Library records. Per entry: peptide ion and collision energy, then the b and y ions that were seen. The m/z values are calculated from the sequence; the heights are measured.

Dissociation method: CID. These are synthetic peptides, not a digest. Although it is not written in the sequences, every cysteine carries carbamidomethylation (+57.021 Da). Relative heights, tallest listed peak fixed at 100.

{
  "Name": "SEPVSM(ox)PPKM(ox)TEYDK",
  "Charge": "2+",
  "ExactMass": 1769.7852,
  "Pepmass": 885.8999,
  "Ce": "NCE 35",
  "mz": [262.140, 314.135, 413.203, 425.203, 485.239, 500.235, 514.242, 554.246, 562.768, 609.281, 636.286, 647.271, 655.293, 673.802, 679.802, 729.336, 744.323, 755.334, 777.863, 802.329, 812.847, 841.376, 842.384, 930.424, 969.471, 1027.476, 1116.506, 1124.529, 1271.565, 1346.597, 1358.597, 1457.665, 1509.660, 1554.718, 1624.687],
  "int": [1, 1, 5, 7, 1, 4, 1, 3, 4, 2, 4, 12, 5, 2, 9, 3, 1, 1, 100, 5, 4, 13, 12, 1, 1, 2, 3, 66, 3, 4, 8, 1, 3, 2, 3],
  "ann": ["y2", "b3", "b4", "y3", "b9^2", "b5", "y8^2", "y4", "y9^2", "b11^2", "y10^2", "b6", "y5", "b12^2", "y11^2", "y12^2", "b7", "b13^2", "y13^2", "y6", "b14^2", "b8", "y14^2", "y7", "b9", "y8", "b10", "y9", "y10", "b12", "y11", "y12", "b13", "y13", "b14"]
}

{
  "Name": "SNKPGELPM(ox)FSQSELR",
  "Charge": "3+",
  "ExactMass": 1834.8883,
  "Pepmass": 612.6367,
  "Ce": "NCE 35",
  "mz": [175.119, 202.082, 209.126, 214.119, 288.203, 330.177, 360.188, 363.693, 412.219, 417.246, 427.230, 433.722, 484.251, 485.737, 504.278, 507.240, 555.766, 559.271, 602.787, 612.308, 613.294, 632.336, 666.816, 676.829, 705.340, 710.332, 719.368, 726.378, 753.867, 774.854, 817.914, 823.431, 831.396, 866.437, 874.935, 970.466, 1013.472, 1110.525, 1117.535, 1204.567, 1409.673],
  "int": [1, 1, 1, 1, 6, 5, 1, 1, 4, 4, 1, 3, 1, 7, 13, 2, 100, 4, 7, 1, 1, 12, 5, 1, 1, 3, 13, 40, 61, 4, 13, 1, 2, 15, 2, 2, 3, 3, 1, 1, 1],
  "ann": ["y1", "b2", "y3^2", "b4^2", "y2", "b3", "y6^2", "b7^2", "b8^2", "y3", "b4", "y7^2", "b5", "b9^2", "y4", "y8^2", "y9^2", "b10^2", "b11^2", "y10^2", "b6", "y5", "b12^2", "y11^2", "y12^2", "b13^2", "y6", "b7", "y13^2", "b14^2", "y14^2", "b8", "b15^2", "y7", "y15^2", "b9", "y8", "y9", "b10", "b11", "y12"]
}

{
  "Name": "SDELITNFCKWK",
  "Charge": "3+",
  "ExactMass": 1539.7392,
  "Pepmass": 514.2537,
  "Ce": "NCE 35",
  "mz": [147.113, 167.100, 203.066, 231.147, 311.163, 332.109, 333.192, 384.697, 441.718, 445.193, 461.287, 492.242, 548.784, 558.277, 604.784, 605.326, 621.318, 659.325, 669.847, 697.824, 727.361, 768.386, 773.368, 882.429, 983.477, 1080.467, 1096.561, 1209.645, 1338.688],
  "int": [1, 1, 14, 1, 1, 9, 2, 1, 3, 7, 1, 30, 60, 4, 1, 42, 1, 1, 100, 1, 10, 1, 1, 1, 1, 1, 1, 1, 1],
  "ann": ["y1", "y2^2", "b2", "y3^2", "y4^2", "b3", "y2", "y5^2", "y6^2", "b4", "y3", "y7^2", "y8^2", "b5", "b10^2", "y9^2", "y4", "b6", "y10^2", "b11^2", "y11^2", "y5", "b7", "y6", "y7", "b9", "y8", "y9", "y10"]
}

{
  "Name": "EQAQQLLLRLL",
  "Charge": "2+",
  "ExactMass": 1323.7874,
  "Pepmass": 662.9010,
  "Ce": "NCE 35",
  "mz": [245.186, 258.108, 314.231, 329.146, 401.287, 457.204, 498.832, 514.371, 534.350, 540.812, 585.263, 597.354, 627.455, 698.347, 740.539, 811.431, 868.598, 924.515, 996.656, 1067.693, 1080.616, 1193.700, 1195.752],
  "int": [13, 2, 1, 1, 84, 2, 2, 53, 5, 100, 5, 77, 33, 7, 18, 16, 16, 30, 6, 13, 26, 1, 1],
  "ann": ["y2", "b2", "y5^2", "b3", "y3", "b4", "y8^2", "y4", "y9^2", "b9^2", "b5", "b10^2", "y5", "b6", "y6", "b7", "y7", "b8", "y8", "y9", "b9", "b10", "y10"]
}

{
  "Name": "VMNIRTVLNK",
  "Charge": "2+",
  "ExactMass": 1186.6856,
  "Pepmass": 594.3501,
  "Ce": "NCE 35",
  "mz": [231.116, 261.156, 345.159, 358.200, 365.732, 374.240, 407.734, 422.274, 458.243, 464.276, 473.308, 479.296, 521.297, 544.816, 574.356, 614.344, 715.392, 730.457, 814.460, 843.541, 927.544, 957.584, 1041.587, 1088.625],
  "int": [5, 24, 8, 2, 2, 18, 1, 3, 8, 2, 6, 32, 8, 43, 17, 11, 10, 22, 52, 10, 100, 36, 60, 3],
  "ann": ["b2", "y2", "b3", "b6^2", "y6^2", "y3", "b7^2", "y7^2", "b4", "b8^2", "y4", "y8^2", "b9^2", "y9^2", "y5", "b5", "b6", "y6", "b7", "y7", "b8", "y8", "b9", "y9"]
}

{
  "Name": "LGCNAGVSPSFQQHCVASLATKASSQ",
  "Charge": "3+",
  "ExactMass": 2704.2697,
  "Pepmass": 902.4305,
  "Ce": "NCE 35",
  "mz": [311.164, 321.140, 331.143, 346.682, 392.178, 403.224, 445.186, 482.259, 516.224, 520.273, 573.245, 621.320, 672.313, 680.338, 692.357, 742.341, 744.367, 759.345, 805.441, 808.396, 822.356, 871.891, 881.931, 907.409, 963.511, 1007.467, 1042.986, 1062.579, 1090.499, 1093.510, 1157.557, 1188.074, 1193.076, 1222.610, 1268.089, 1280.108, 1296.600, 1346.616, 1487.727, 1615.786, 1643.705, 1849.886],
  "int": [5, 6, 11, 7, 13, 14, 17, 14, 37, 16, 9, 52, 61, 13, 56, 49, 11, 40, 30, 16, 14, 56, 32, 2, 44, 38, 28, 17, 7, 15, 23, 100, 11, 24, 8, 22, 4, 4, 5, 2, 1, 1],
  "ann": ["y6^2", "y3", "b3", "y7^2", "y4", "y8^2", "b4", "y10^2", "b5", "y5", "b6", "y6", "b7", "y13^2", "y7", "b14^2", "y14^2", "b8", "y8", "y15^2", "b15^2", "b16^2", "y16^2", "b17^2", "y10", "b19^2", "b20^2", "y11", "b11", "b21^2", "b22^2", "y23^2", "b23^2", "y12", "y24^2", "b25^2", "y25^2", "b13", "y14", "y15", "b15", "y17"]
}

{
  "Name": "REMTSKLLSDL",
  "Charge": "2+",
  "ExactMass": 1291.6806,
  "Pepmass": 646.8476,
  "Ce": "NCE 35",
  "mz": [247.129, 286.151, 303.139, 334.161, 344.716, 367.187, 388.232, 417.191, 423.729, 438.755, 447.245, 480.271, 504.276, 518.239, 523.787, 560.329, 568.797, 581.300, 605.271, 688.424, 733.366, 775.456, 846.450, 876.504, 959.534, 1007.544, 1046.566, 1136.587, 1161.593],
  "int": [7, 4, 1, 8, 1, 2, 1, 5, 11, 1, 7, 25, 1, 11, 15, 6, 8, 100, 11, 2, 26, 3, 31, 1, 27, 2, 8, 1, 2],
  "ann": ["y2", "b2", "b5^2", "y3", "y6^2", "b6^2", "y7^2", "b3", "b7^2", "y8^2", "y4", "b8^2", "y9^2", "b4", "b9^2", "y5", "y10^2", "b10^2", "b5", "y6", "b6", "y7", "b7", "y8", "b8", "y9", "b9", "y10", "b10"]
}